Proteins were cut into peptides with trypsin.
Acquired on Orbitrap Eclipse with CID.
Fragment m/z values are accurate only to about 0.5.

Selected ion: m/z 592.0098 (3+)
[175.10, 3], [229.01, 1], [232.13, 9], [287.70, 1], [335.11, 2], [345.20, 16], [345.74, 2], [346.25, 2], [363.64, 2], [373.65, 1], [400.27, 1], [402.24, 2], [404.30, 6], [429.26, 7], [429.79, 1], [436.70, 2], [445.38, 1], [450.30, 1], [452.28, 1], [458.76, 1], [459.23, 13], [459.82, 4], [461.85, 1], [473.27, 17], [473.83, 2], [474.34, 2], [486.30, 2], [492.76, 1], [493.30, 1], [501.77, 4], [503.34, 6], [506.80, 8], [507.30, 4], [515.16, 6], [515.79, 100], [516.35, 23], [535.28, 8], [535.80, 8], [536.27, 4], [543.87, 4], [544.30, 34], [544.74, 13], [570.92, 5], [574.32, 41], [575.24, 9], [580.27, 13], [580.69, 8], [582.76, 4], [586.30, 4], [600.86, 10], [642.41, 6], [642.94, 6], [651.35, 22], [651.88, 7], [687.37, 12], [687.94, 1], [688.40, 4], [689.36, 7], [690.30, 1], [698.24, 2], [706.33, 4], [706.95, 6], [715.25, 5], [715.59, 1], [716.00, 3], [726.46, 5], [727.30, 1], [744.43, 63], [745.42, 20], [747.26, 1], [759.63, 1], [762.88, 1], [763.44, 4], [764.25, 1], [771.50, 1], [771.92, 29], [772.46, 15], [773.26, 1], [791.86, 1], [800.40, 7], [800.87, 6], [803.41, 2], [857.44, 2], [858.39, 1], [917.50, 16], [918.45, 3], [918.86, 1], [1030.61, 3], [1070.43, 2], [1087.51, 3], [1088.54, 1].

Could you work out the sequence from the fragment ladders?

The 3+ precursor ion, m/z 592.0098, has neutral mass 1773.008 Da.

y ladder as read from the C-terminus, with water plus a proton (19.018) as the base:
y1 175.10: +156.08 = R
y2 232.13: +57.03 = G
y3 345.20: +113.07 = L/I
y4 473.27: +128.07 = Q
y5 574.32: +101.05 = T
y6 687.37: +113.05 = L/I
y7 744.43: +57.06 = G
Delta mass, final y ion to intact peptide (MH+): 1029.58 = an unassigned stretch

From the N-terminus, the b series, with one proton (1.007) as its origin:
b1 404.30: +403.29 = V with the terminal +304.21
b2 503.34: +99.04 = V
b(n) 689.36: +186.02 = possibly W, or A + D, or E + G, or S + V (order not shown)
b(n) 917.50: +228.14 = possibly D + L/I, or E + V, or M + P, or N + N (order not shown)
b(n) 1030.61: +113.11 = L/I
b(n) 1087.51: +56.90 = G

Reading, N- to C-terminus: (tmtpro)-VV[186.02 Da][228.14 Da]LGLTQLGR (unresolved stretches are given as masses). Leu and Ile weigh the same, so both are written L.

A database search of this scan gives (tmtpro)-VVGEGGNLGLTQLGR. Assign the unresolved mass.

The gap of 186.02 is GE, calculated 186.064.
The gap of 228.14 is GGN, calculated 228.086.
The whole peptide comes to 1773.007 Da, against 1773.008 measured.

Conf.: high
Assigned peaks:
y1 175.10
y2 232.13
y3 345.20
b1 404.30
y8^2 429.26
b7^2 459.23
y4 473.27
b2 503.34
b8-18^2 506.80
b8^2 515.79
b9^2 544.30
y5 574.32
y5 M+1 575.24
b10^2 600.86
b11-18^2 642.41
b11^2 651.35
y6 687.37
b4 689.36
b4 M+1 690.30
y7-18 726.46
y7-18 M+1 727.30
y7 744.43
y7 M+1 745.42
b13^2 771.92
b14^2 800.40
b7 917.50
b7 M+1 918.45
b8 1030.61
b9 1087.51
b9 M+1 1088.54